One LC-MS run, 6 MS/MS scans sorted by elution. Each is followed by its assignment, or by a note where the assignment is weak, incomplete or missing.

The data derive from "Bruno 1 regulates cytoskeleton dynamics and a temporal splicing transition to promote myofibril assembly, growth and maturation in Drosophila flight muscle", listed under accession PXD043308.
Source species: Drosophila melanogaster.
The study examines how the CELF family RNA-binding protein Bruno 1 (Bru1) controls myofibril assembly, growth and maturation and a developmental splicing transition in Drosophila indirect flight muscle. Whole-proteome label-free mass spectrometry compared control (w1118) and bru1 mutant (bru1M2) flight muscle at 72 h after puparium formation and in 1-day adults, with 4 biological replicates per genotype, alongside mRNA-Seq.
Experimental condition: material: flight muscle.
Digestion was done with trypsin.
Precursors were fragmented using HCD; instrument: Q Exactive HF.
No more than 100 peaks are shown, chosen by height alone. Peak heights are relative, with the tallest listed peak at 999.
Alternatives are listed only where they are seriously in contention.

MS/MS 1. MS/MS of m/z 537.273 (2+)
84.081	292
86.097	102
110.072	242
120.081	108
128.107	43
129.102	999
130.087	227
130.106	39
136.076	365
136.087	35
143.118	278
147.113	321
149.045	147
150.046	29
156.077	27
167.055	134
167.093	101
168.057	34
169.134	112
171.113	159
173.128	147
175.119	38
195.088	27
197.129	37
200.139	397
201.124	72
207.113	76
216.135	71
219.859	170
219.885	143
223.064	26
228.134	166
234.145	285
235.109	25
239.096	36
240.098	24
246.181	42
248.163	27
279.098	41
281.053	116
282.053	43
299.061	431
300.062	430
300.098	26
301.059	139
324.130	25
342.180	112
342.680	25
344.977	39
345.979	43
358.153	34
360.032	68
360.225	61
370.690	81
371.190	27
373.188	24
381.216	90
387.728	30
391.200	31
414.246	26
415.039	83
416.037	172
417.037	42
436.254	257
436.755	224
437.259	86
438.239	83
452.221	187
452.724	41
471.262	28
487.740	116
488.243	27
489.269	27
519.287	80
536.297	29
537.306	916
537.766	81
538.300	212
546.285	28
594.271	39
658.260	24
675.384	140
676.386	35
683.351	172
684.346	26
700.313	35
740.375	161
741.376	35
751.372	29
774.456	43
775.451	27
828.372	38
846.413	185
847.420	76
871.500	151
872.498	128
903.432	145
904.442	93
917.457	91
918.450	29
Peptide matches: no peptide assigned

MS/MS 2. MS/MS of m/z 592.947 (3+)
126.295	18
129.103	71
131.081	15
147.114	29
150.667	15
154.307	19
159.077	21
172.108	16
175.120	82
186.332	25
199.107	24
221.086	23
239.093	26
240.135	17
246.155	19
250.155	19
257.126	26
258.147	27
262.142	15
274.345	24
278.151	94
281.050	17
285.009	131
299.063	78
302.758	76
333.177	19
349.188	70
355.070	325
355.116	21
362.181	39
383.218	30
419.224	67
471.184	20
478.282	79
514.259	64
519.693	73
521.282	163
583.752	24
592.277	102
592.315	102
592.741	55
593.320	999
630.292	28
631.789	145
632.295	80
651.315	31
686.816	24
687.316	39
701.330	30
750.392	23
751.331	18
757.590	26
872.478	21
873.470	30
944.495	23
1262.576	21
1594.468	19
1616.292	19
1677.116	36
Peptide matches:
- TGVQQPGENDVHMHAR via the M+1 peak, 98%
Order taken from the database: T1-G2, P6-D10
Fragment annotation:
131.08  a2
159.08  b2
175.12  y1
240.14  b3-H2O
246.16  y2
258.15  b3
383.22  y3
514.26  b5
631.79  b12 2+
632.30  b12 2+ 13C
651.32  y5
686.82  y12-H2O 2+
687.32  y12-NH3 2+
750.39  y6
751.33  y13-NH3 2+
1262.58  b12

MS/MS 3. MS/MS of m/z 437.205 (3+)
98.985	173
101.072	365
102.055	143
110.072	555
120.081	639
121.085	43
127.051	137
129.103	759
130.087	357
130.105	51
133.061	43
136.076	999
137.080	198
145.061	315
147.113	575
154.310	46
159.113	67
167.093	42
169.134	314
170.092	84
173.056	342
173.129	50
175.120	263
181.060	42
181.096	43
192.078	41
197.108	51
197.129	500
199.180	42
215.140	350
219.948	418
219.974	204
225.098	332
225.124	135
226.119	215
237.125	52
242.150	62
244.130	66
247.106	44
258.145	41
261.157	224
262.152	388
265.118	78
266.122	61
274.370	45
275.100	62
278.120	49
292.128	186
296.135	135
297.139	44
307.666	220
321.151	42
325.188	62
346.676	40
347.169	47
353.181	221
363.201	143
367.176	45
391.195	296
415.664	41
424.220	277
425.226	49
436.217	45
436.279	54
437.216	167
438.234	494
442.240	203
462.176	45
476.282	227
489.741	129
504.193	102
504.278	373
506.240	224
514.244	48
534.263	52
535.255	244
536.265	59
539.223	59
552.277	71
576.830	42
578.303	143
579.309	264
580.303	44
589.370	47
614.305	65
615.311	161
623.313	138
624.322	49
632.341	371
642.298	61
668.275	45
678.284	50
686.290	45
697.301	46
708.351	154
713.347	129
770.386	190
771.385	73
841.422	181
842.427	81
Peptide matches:
- DGASHAFAQYNK via the M+1 peak, 99%
Organism: Drosophila melanogaster | Order taken from the database: D1-G2, A3-S4
Fragment annotation:
101.07  imm Q
110.07  imm H
120.08  imm F
121.09  imm F 13C
129.10  y1-H2O
130.09  y1-NH3
130.11  y1-H2O 13C
136.08  imm Y
137.08  imm Y 13C
145.06  a2
147.11  y1
173.06  b2
244.13  y2-NH3
261.16  y2
296.14  internal ASH
297.14  internal ASH 13C
367.18  internal ASHA
424.22  y3
425.23  y3 13C
489.74  y8 2+
535.26  y4-NH3
539.22  b6
552.28  y4
623.31  y5
624.32  y5 13C
668.28  b7-H2O
686.29  b7
770.39  y6
771.39  y6 13C
841.42  y7
842.43  y7 13C

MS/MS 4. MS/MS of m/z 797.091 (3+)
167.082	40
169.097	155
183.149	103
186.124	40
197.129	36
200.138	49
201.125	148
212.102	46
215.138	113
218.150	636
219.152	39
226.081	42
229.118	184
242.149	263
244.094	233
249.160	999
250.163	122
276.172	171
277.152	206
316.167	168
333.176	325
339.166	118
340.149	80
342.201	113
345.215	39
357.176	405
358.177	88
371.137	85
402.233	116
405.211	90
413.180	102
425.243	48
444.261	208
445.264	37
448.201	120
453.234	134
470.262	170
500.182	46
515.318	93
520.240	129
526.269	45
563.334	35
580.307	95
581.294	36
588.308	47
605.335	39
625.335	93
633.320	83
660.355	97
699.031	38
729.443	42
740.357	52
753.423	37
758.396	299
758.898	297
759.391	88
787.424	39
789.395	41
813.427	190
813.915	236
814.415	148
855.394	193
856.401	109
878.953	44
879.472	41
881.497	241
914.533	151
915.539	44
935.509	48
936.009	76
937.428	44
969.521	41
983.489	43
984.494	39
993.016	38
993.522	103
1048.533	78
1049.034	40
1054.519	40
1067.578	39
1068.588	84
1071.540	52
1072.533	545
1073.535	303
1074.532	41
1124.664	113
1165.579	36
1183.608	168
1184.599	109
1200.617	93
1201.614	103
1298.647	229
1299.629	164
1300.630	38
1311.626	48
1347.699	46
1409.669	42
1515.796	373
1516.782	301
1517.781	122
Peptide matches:
- YLQDLLQPAFKPWELVDN(+0.98)AK, 99%
Organism: Drosophila melanogaster | Order taken from the database: Y1-L2, L6-Q7, P8-A9, P12-W13, L15-V16, A19-K20
Fragment annotation:
169.10  internal PA
200.14  y2-H2O
201.13  y2-NH3
218.15  y2
219.15  y2 13C
229.12  internal DL
242.15  internal LQ
244.09  internal QD
249.16  a2
250.16  a2 13C
276.17  internal FK
277.15  b2
316.17  internal PAF
333.18  y3
342.20  internal DLL
357.18  internal LQD
358.18  internal LQD 13C
405.21  b3
413.18  internal PWE
444.26  internal PAFK
445.26  internal PAFK 13C
448.20  y4
470.26  internal LQDL
520.24  b4
526.27  internal PWEL
625.34  internal PWELV
633.32  b5
660.36  y6
740.36  internal PWELVD
758.40  y13 2+
758.90  y13 2+ 13C
789.40  y7
813.43  y14-H2O 2+
813.92  y14-NH3 2+
814.42  y14-NH3 2+ 13C
878.95  y15 2+
935.51  y16 2+
936.01  y16 2+ 13C
993.02  y17 2+
1048.53  y18-NH3 2+
1049.03  y18-NH3 2+ 13C
1054.52  y9-H2O
1072.53  y9
1073.54  y9 13C
1074.53  y9 13C2
1183.61  y10-NH3
1200.62  y10
1201.61  y10 13C
1347.70  y11
1515.80  y13

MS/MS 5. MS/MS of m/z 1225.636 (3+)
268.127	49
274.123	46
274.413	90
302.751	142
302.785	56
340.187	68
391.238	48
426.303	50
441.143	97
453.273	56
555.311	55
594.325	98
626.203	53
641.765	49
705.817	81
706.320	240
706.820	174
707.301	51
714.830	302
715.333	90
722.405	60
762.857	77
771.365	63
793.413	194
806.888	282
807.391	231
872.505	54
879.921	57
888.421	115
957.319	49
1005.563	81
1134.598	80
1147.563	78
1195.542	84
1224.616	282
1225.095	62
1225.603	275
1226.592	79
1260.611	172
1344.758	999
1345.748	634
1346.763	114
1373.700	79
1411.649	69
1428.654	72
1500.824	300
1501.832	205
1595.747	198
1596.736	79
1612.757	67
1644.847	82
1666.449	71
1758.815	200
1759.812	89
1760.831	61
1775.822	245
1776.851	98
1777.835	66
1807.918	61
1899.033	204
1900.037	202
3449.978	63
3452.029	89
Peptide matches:
- QFSSHHLFLDTDLAYPTSIGVPLELVAQGFAATK via the M+1 peak, 90%
Order taken from the database: Q1-D12, P16-I19, P22-L23, L25-V26, A27-Q28, G29-K34
Fragment annotation:
555.31  internal PTSIGV
594.33  y6
705.82  b12-H2O 2+
706.32  b12-NH3 2+
706.82  b12-NH3 2+ 13C
707.30  b6-NH3
714.83  b12 2+
715.33  b12 2+ 13C
722.41  y14 2+
762.86  b13-NH3 2+
771.37  b13 2+
793.41  y8
806.89  b14 2+
807.39  b14 2+ 13C
879.92  b15-NH3 2+
888.42  b15 2+
1005.56  y10
1134.60  y11
1195.54  b10-NH3
1344.76  y13
1411.65  b12-NH3
1428.65  b12
1500.82  y15
1501.83  y15 13C
1595.75  b14-NH3
1612.76  b14
1758.82  b15-NH3
1759.81  b15-NH3 13C
1775.82  b15
1899.03  y19
1900.04  y19 13C

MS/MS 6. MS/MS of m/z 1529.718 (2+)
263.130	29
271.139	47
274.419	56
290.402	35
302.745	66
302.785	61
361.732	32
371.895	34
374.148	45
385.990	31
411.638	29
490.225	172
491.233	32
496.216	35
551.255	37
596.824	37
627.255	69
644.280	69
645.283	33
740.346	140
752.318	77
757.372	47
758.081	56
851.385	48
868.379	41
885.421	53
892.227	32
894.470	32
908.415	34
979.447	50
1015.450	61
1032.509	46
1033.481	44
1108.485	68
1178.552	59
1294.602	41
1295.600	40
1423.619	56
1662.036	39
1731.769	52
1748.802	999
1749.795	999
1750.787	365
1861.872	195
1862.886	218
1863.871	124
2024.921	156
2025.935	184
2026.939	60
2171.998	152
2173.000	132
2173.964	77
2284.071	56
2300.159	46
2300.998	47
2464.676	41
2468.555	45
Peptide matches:
- NGVQNMLQFYIPEVESVEQVFDEADR via the M+2 peak, 98%
Order taken from the database: N1-V3, Q4-M6, P12-V14, S16-V17, F21-D22, E23-R26
Fragment annotation:
271.14  b3
374.15  internal QNM
490.23  y4
491.23  y4 13C
496.22  b5-NH3
627.26  b6-NH3
644.28  b6
645.28  b6 13C
740.35  b7-NH3
752.32  y6
757.37  b7
851.39  y7
868.38  b8-NH3
885.42  b8
979.45  y8
1015.45  b9-NH3
1108.49  y9
1294.60  y11
1295.60  y11 13C
1423.62  y12
1731.77  y15-NH3
1748.80  y15
1749.80  y15 13C
1750.79  y15 13C2
1861.87  y16
1862.89  y16 13C
2024.92  y17
2025.94  y17 13C
2026.94  y17 13C2
2172.00  y18
2173.00  y18 13C